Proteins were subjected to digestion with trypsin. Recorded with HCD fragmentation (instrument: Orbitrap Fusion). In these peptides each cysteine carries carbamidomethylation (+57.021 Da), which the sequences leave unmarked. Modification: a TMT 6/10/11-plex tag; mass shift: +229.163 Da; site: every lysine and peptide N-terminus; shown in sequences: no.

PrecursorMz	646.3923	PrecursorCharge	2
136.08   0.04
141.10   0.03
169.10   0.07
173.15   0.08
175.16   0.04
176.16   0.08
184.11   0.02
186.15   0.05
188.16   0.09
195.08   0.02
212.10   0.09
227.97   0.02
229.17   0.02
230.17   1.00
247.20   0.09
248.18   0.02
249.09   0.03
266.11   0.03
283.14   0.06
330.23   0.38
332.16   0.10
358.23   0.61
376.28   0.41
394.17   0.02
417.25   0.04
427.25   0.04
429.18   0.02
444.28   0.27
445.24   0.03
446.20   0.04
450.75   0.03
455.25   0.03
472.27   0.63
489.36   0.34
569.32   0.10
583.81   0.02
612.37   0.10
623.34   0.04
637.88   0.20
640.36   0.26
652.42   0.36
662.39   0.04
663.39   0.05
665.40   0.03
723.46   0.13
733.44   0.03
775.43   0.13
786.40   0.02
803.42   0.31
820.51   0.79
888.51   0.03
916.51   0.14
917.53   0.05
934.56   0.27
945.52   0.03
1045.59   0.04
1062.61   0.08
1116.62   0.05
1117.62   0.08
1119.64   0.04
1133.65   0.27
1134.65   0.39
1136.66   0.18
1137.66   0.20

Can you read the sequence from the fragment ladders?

Precursor m/z 646.3923 at 2+ works out to 1290.770 Da neutral mass.

The y-ion series, read from the C-terminus, with a start of 19.018 (water plus a proton):
y1 376.28: +357.26 = K(+229.16)
y2 489.36: +113.08 = L/I
y3 652.42: +163.06 = Y
y4 723.46: +71.04 = A
y5 820.51: +97.05 = P
y6 934.56: +114.05 = N
Going from the last y ion to the whole peptide (MH+): 357.22 = Q with the terminal +229.16

Beginning at a proton (1.007), read the b ions from the N-terminus:
b1 358.23: +357.22 = Q with the terminal +229.16
b2 472.27: +114.04 = N
b3 569.32: +97.05 = P
b4 640.36: +71.04 = A
b5 803.42: +163.06 = Y
b6 916.51: +113.09 = L/I
The whole peptide (MH+ - H2O) lies 357.26 above the last b ion, matching K(+229.16)

Peptide match QNPAYLK; calc. mass 1290.770 Da. The steps do not tell L from I, so the letters chosen there are not shown by the ladders.

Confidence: 99%
Fragment matches: 376.28 y1+ | 489.36 y2+ | 652.42 y3+ | 723.46 y4+ | 820.51 y5+ | 934.56 y6+ | 358.23 b1+ | 472.27 b2+ | 569.32 b3+ | 640.36 b4+ | 803.42 b5+ | 916.51 b6+ | 917.53 y6-NH3+ | 455.25 b2-NH3+ | 623.34 b4-NH3+ | 786.40 b5-NH3+ | 330.23 a1+ | 444.28 a2+ | 612.37 a4+ | 775.43 a5+ | 888.51 a6+ | 637.88 precursor-NH3++ | 141.10 internal PA-CO | 169.10 internal PA | 184.11 internal NP-CO | 212.10 internal NP | 283.14 internal NPA | 332.16 internal PAY | 445.24 internal PAYL | 446.20 internal NPAY | 136.08 imm. Y | 230.17 intact tag